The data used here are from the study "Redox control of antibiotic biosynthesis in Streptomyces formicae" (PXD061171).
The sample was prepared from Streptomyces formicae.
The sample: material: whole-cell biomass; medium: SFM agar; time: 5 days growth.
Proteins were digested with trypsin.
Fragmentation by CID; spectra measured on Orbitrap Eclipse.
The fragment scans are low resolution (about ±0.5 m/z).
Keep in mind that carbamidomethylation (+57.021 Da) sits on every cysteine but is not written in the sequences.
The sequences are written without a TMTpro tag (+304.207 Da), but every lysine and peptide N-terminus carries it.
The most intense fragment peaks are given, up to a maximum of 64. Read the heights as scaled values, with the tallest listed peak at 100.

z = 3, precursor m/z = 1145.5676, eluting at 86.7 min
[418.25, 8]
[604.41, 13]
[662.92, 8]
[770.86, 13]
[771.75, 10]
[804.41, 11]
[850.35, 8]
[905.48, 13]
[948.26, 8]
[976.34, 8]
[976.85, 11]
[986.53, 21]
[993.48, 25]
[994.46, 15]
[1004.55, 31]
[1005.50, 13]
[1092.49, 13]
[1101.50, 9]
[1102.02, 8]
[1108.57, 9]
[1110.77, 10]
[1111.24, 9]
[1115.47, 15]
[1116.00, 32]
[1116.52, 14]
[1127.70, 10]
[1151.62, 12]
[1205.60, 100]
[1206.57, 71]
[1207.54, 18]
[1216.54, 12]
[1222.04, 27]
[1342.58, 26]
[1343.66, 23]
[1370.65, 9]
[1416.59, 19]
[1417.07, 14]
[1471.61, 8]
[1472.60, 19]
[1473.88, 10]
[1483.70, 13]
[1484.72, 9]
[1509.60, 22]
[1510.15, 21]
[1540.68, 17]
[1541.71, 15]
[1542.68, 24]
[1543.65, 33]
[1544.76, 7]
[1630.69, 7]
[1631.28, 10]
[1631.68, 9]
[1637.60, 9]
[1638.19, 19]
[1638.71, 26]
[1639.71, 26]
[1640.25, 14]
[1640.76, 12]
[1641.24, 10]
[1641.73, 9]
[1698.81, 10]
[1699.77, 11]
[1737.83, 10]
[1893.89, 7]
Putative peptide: IADAETVFW(+31.99)NGPVGVAEHPDYANGTAAVAR
P(correct): 85%
Other candidates: none of these, 15%
Formula: C146[13C]7H229N39[15N]2O49 | Precursor error: -1.6 ppm | Matched intensity: 62% | Cleavages seen: 18 of 29 | Organism: Streptomyces formicae | Neutral mass: 3433.681 Da | Order not fixed by the main ion series: A4-E5, W9-N10, P12-V13, G14-V15, Y21-A26, A27-A29
Fragment ions:
  993.48 y10
  1108.57 y11
  1205.60 y12
  1342.58 y13
  1471.61 y14
  1542.68 y15
  1698.81 y17
  850.35 y17^2+
  948.26 y19^2+
  1216.54 y23^2+
  1416.59 y27^2+
  1473.88 y28^2+
  418.25 b1
  604.41 b3
  804.41 b5
  905.48 b6
  1004.55 b7
  1151.62 b8
  1483.70 b10
  1540.68 b11
  1116.00 b18^2+
  1222.04 b20^2+
  1510.15 b26^2+
  1631.28 b29^2+
  662.92 y13-18^2+
  986.53 b7-18
  976.85 y20^2+ or y28-18^3+
  994.46 y10 isotope
  1005.50 b7 isotope
  1206.57 y12 isotope
  1343.66 y13 isotope
  1484.72 b10 isotope
  1541.71 b11 isotope
  1699.77 y17 isotope